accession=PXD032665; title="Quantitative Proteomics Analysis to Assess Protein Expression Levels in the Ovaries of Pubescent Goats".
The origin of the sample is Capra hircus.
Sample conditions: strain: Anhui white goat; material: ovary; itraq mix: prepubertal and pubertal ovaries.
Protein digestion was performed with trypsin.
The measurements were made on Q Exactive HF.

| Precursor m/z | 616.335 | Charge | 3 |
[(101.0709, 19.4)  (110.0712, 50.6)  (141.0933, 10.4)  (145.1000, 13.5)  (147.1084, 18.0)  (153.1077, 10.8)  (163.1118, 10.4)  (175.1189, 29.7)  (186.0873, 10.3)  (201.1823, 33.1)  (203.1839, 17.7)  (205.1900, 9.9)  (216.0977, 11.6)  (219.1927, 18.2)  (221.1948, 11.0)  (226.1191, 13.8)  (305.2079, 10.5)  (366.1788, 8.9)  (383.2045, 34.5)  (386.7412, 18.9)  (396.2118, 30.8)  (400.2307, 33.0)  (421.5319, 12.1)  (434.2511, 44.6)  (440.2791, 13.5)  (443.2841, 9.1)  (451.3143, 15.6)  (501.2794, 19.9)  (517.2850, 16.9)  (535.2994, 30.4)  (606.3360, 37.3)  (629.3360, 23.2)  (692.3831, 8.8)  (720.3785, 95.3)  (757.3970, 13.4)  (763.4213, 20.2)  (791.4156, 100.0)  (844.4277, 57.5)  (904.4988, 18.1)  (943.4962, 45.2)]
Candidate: (+304.21)-ETANAIVSQQTPQR (prob. 0.99)
Elemental formula: C70[13C]7H131N24[15N]O27 | Monoisotopic mass: 1845.9851 Da | Intensity explained: 68% | Bond coverage: 12 of 13 | Neutral mass: 1845.983 Da
Identified fragments: imm Q = 101.0709, y1 = 175.1189, internal-AN = 186.0873, internal-SQ = 216.0977, internal-PQ = 226.1191, y3-NH3 = 383.2045, y3 = 400.2307, b1 = 434.2511, y4 = 501.2794, b2-H2O = 517.2850, b2 = 535.2994, b3 = 606.3360, y5 = 629.3360, a4 = 692.3831, b4 = 720.3785, y6 = 757.3970, a5 = 763.4213, b5 = 791.4156, y7 = 844.4277, b6 = 904.4988, y8 = 943.4962